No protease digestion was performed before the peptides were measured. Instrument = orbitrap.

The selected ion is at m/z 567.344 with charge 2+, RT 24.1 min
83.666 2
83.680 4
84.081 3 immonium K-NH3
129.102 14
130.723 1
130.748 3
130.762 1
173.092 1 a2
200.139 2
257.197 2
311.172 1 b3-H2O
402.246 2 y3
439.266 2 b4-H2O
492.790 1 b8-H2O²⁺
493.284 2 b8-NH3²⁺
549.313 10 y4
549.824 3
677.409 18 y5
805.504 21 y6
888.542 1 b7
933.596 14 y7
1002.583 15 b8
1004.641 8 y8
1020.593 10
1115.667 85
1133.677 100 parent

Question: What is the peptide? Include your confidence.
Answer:
  EAKKKFRNL (confident, 99%)

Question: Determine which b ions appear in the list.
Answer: b7 and b8.

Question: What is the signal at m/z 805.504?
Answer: m/z 805.504 is y6: the last 6 residues (KKFRNL), charge 1+.

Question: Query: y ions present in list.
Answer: y3, y4, y5, y6, y7 and y8.